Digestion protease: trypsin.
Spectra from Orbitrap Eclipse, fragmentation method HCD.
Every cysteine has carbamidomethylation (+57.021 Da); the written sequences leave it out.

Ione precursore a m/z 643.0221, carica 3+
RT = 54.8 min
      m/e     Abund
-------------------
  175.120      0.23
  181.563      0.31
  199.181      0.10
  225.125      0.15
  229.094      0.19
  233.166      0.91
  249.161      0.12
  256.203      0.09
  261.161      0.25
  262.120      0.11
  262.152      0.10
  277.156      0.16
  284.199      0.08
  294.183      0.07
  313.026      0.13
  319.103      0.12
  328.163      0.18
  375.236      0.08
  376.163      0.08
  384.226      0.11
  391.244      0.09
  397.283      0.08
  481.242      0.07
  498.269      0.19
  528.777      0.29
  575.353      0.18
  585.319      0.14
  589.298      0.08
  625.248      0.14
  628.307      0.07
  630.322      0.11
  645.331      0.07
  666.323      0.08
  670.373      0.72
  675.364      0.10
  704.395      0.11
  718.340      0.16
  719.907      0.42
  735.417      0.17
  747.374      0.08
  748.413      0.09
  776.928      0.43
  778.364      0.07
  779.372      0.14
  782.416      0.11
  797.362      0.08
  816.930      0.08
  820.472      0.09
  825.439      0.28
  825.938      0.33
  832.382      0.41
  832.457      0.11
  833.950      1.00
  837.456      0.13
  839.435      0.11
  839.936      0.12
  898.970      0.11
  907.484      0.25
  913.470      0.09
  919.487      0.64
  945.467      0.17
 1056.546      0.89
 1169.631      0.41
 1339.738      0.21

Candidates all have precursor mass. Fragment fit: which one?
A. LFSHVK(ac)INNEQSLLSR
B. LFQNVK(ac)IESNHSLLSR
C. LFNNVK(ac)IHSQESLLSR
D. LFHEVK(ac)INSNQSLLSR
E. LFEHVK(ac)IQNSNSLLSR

It's C: LFNNVK(ac)IHSQESLLSR. Count of matched b and y ions: 8 for A, 8 for B, 18 for C, 7 for D and 7 for E.

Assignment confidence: secure
Annotation:
175.120	y1
229.094	internal-NN
233.166	a2
256.203	internal-K(ac)I-28
261.161	b2
262.120	internal-FN
262.152	y2
284.199	internal-K(ac)I
328.163	internal-NNV
375.236	y3
376.163	internal-FNN
384.226	internal-NVK(ac)
498.269	internal-NNVK(ac)
528.777	y9^2
575.353	y5
585.319	y10^2
670.373	y11^2
704.395	y6
719.907	y12^2
776.928	y13^2
825.439	y14-17^2
825.938	y14-17^2+i
832.457	y7
833.950	y14^2
898.970	y15-17^2
907.484	y15^2
919.487	y8
1056.546	y9
1169.631	y10
1339.738	y11